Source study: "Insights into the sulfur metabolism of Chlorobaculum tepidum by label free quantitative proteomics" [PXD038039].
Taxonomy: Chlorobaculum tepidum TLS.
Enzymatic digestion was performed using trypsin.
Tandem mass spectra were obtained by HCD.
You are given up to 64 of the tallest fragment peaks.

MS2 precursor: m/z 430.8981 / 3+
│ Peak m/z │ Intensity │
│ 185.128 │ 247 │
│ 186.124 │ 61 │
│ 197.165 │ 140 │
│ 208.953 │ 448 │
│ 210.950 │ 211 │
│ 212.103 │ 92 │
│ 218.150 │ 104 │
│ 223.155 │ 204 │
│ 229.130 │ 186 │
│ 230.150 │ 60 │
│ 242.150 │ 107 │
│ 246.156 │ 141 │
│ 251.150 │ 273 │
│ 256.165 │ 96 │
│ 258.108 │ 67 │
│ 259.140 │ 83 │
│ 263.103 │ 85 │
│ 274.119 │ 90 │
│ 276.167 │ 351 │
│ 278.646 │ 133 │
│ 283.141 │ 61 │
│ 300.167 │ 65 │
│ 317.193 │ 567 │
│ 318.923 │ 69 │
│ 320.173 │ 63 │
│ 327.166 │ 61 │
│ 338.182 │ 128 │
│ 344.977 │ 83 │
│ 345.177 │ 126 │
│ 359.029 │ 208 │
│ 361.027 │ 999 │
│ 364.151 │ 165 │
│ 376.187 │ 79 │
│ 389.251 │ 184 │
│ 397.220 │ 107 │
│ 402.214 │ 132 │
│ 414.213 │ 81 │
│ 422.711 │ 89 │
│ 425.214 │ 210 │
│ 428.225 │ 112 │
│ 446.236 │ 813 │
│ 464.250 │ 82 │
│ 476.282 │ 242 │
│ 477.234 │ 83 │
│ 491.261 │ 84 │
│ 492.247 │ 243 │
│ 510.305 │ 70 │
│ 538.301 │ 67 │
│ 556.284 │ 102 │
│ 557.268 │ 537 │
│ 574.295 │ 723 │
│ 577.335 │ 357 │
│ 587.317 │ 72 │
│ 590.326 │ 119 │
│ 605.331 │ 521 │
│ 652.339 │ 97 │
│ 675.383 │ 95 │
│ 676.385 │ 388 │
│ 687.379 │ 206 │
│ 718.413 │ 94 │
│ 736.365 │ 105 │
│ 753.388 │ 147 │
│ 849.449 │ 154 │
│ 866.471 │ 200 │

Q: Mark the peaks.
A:
y2: 276.167
y3: 389.251
y4: 476.282
y5: 590.326
y6: 753.388
y7: 866.471
b4: 425.214
b5: 538.301
y2-NH3: 259.140
y3-H2O++: 186.124
y6-NH3: 736.365
y7-NH3: 849.449
a4: 397.220
a5: 510.305

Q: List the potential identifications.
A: SSLHIYNSLTR (99%)
Apparently also in the isolation window: KTDFILQEAAR [z=3] - b2 230.150, y2 246.156, y3 317.193, b3 345.177, y4 446.236, b4 492.247, y5 574.295, b5 605.331, y6 687.379, b6 718.413